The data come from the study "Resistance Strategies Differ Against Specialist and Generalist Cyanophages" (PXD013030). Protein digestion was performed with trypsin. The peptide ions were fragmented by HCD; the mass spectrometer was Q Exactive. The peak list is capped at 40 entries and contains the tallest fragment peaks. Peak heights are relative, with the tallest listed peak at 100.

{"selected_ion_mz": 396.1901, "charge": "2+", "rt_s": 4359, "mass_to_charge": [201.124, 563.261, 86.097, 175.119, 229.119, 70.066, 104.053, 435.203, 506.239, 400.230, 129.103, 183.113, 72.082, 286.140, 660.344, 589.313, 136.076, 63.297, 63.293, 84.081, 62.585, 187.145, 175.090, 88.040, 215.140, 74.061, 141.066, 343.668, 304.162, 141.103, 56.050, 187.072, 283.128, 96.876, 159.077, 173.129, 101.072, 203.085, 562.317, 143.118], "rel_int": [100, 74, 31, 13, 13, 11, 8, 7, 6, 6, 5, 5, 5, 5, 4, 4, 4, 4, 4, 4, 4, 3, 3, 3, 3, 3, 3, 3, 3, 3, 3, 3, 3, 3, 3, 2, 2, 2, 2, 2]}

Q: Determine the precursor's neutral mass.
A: Mass (neutral) 790.366 Da, computed as (m/z − 1.00728) × 2.

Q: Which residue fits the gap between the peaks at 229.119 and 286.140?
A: The gap amounts to 57.021; the matching residue is glycine (G) at residue mass 57.021.

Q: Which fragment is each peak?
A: y1 +R = 175.119; y2 +E = 304.162; y3 +M = 435.203; y4 +A = 506.239; y5 +G = 563.261; b2 +DL = 229.119; b3 +G = 286.140; a1 = 88.040; a2 = 201.124; internal-AM-CO = 175.090; internal-AM = 203.085; imm(L/I) = 86.097; imm(M) = 104.053

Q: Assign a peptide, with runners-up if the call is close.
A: DLGAMER
Reliability: 99%

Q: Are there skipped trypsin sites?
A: Missed cleavages: none.

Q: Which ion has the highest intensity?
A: Identity of m/z 201.124: a2 - the first 2 residues (DL), charge 1+, minus CO.

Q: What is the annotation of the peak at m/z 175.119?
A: m/z 175.119 is labelled y1, which refers to the last residue (R), charge 1+.

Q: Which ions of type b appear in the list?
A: b2 and b3.